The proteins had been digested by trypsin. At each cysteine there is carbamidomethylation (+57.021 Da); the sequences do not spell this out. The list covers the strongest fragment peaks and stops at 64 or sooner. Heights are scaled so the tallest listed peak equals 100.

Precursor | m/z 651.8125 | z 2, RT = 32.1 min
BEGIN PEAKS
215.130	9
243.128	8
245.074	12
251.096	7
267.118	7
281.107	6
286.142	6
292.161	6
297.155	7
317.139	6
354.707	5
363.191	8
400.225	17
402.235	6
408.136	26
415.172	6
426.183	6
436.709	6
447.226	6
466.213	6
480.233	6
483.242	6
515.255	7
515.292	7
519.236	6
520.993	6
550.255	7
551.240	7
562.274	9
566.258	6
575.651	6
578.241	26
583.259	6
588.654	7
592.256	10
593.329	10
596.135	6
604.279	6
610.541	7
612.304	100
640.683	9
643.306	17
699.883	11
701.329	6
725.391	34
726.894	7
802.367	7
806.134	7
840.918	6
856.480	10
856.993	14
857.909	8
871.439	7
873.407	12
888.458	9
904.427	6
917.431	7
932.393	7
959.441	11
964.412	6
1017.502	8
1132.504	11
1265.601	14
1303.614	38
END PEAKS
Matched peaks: 400.225 y(3), 515.255 y(4), 612.304 y(5), 725.391 y(6), 888.458 y(7), 1017.502 y(8), 286.142 b(3), 578.241 b(5), 871.439 y(7)-NH3, 643.306 prec-NH3++, 408.136 internal DEY
ID: AVDEYIPDPQR
Posterior probability: 99%
Could also be: none close
Modifications: none; Chemical formula: C57H87N15O20; Mass error: -11.3 ppm; Explained intensity: 38%; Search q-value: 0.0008